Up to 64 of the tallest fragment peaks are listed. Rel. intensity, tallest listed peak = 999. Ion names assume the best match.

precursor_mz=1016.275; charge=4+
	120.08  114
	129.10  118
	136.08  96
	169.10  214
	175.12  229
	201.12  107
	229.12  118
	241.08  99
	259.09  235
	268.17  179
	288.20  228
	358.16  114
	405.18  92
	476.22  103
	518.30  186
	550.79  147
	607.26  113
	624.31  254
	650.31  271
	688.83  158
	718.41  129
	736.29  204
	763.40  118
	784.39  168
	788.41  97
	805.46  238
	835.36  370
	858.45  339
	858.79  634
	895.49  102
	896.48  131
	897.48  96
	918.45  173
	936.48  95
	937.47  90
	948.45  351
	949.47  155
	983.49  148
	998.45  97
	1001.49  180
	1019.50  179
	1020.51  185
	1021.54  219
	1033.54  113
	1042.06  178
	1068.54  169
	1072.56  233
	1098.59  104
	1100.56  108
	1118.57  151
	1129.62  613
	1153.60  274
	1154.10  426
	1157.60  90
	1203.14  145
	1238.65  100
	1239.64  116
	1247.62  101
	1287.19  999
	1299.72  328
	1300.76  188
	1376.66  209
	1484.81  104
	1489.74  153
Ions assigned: y5 (650.31); y6 (763.40); y9 (1157.60); y14^2+ (936.48); y16^2+ (1021.54); y18^2+ (1153.60); y19^2+ (1203.14); y20^2+ (1238.65); y21^2+ (1287.19); y21^3+ (858.45); b8 (918.45); b9 (1019.50); b10 (1118.57); b11 (1247.62); b11^2+ (624.31); b12 (1376.66); b12^2+ (688.83); b13 (1489.74); b28^3+ (1100.56); y1-H2O (129.10); b9-H2O (1001.49); b10-H2O^2+ (550.79); internal PAV (268.17); internal VEE (358.16); imm(F) (120.08); imm(Y) (136.08); y21^3+ 13C (858.79); b9 13C (1020.51); y18^2+ 13C (1154.10)
Proposed peptide: EGFDKIDLTVEELPAVYTGLFYKLYHKELPENYK
Conf.: highly likely, 90%
Chemical formula: C192H285N41O56 | Calculated monoisotopic mass: 4061.0714 Da | Explained intensity: 50% | Backbone bonds with an ion: 14 of 33 | Order taken from the database: E1-L8, Y17-T18, G19-L20, F21-Y25, H26-E28, P30-K34

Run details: The sample under study is from Homo sapiens. Enzyme used for proteolysis: trypsin. Ion dissociation was performed by HCD.